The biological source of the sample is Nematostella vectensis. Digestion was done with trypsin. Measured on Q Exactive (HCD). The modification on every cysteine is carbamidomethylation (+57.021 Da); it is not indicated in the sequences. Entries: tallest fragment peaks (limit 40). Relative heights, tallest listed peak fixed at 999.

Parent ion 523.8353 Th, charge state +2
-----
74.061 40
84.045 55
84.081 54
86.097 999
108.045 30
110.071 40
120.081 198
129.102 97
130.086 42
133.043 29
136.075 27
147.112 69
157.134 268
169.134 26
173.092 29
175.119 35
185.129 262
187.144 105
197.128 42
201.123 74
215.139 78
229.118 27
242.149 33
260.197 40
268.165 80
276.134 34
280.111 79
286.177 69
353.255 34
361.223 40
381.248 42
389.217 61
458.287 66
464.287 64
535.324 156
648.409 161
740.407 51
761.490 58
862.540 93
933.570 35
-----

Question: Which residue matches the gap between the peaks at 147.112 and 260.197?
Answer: The interval measures 113.085 and matches leucine or isoleucine (L/I), residue mass 113.084.

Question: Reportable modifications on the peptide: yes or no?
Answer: The answer is no.

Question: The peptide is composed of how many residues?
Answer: The peptide is 10 residues long.

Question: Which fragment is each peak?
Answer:
147.112: y1
260.197: y2
464.287: y4
535.324: y5
268.165: y5 2+
648.409: y6
761.490: y7
381.248: y7 2+
862.540: y8
933.570: y9
185.129: b2
286.177: b3
129.102: y1-H2O
130.086: y1-NH3
458.287: y9-H2O 2+
157.134: a2
173.092: int. AT
187.144: int. TL-CO
197.128: int. TL-H2O
215.139: int. TL
242.149: int. IAG
276.134: int. AGF
389.217: int. IAGF
74.061: imm T
84.081: imm K-NH3
86.097: imm L/I
120.081: imm F

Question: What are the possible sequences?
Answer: {"IATLIAGFIK": "almost certain"}

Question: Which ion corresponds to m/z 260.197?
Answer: The ion y2 gives the peak at m/z 260.197; it corresponds to the last 2 residues (IK), charge 1+.

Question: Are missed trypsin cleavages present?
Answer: It has none.

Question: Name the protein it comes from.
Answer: Phosphoacetylglucosamine mutase (NEMVEDRAFT_v1g242391, A7S2H7), residues 299 to 308.